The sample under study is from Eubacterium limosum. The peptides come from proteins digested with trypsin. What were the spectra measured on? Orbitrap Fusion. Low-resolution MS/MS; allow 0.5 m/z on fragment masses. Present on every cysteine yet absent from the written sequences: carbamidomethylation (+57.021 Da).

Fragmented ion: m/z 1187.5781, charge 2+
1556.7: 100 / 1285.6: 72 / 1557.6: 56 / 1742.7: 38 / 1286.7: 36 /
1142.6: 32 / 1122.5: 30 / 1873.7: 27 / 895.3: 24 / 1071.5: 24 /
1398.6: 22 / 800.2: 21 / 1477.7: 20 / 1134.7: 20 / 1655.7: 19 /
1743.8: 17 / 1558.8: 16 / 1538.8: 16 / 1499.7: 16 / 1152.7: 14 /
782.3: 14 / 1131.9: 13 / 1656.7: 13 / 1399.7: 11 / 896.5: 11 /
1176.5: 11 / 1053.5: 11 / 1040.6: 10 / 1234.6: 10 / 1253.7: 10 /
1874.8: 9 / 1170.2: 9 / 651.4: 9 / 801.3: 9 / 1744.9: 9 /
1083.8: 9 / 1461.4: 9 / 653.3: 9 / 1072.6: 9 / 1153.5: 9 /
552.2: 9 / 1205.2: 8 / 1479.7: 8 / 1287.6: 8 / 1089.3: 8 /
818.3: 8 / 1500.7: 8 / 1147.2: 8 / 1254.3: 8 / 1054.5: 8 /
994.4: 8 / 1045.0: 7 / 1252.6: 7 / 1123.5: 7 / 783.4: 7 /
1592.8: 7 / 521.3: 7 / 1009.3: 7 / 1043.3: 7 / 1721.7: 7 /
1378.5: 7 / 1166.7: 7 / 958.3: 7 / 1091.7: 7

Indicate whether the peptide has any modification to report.
No modifications to list.

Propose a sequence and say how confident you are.
1. NEGSIMSVGTIYNILETFEEK - 0.99

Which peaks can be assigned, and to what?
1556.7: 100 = y13 / 1285.6: 72 = y10 / 1557.6: 56 = y13 iso1 / 1742.7: 38 = y15 / 1286.7: 36 = y10 iso1 /
1142.6: 32 = n/a / 1122.5: 30 = y9 / 1873.7: 27 = y16 / 895.3: 24 = y7 / 1071.5: 24 = n/a /
1398.6: 22 = y11 / 800.2: 21 = b8-H2O / 1477.7: 20 = n/a / 1134.7: 20 = n/a / 1655.7: 19 = y14 /
1743.8: 17 = y15 iso1 / 1558.8: 16 = n/a / 1538.8: 16 = y13-H2O / 1499.7: 16 = y12 / 1152.7: 14 = n/a /
782.3: 14 = y6 / 1131.9: 13 = n/a / 1656.7: 13 = y14 iso1 / 1399.7: 11 = y11 iso1 / 896.5: 11 = y7 iso1 /
1176.5: 11 = n/a / 1053.5: 11 = n/a / 1040.6: 10 = n/a / 1234.6: 10 = b12-H2O / 1253.7: 10 = n/a /
1874.8: 9 = y16 iso1 / 1170.2: 9 = n/a / 651.4: 9 = n/a / 801.3: 9 = n/a / 1744.9: 9 = n/a /
1083.8: 9 = n/a / 1461.4: 9 = n/a / 653.3: 9 = y5 / 1072.6: 9 = n/a / 1153.5: 9 = n/a /
552.2: 9 = y4 / 1205.2: 8 = n/a / 1479.7: 8 = b14 / 1287.6: 8 = n/a / 1089.3: 8 = b11 /
818.3: 8 = b8 / 1500.7: 8 = y12 iso1 / 1147.2: 8 = n/a / 1254.3: 8 = n/a / 1054.5: 8 = n/a /
994.4: 8 = y17^2 / 1045.0: 7 = n/a / 1252.6: 7 = b12 / 1123.5: 7 = y9 iso1 / 783.4: 7 = y6 iso1 /
1592.8: 7 = b15 / 521.3: 7 = n/a / 1009.3: 7 = n/a / 1043.3: 7 = n/a / 1721.7: 7 = b16 /
1378.5: 7 = n/a / 1166.7: 7 = n/a / 958.3: 7 = b10-H2O / 1091.7: 7 = n/a

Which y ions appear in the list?
y4, y5, y6, y7, y9, y10, y11, y12, y13, y14, y15, y16 and y17.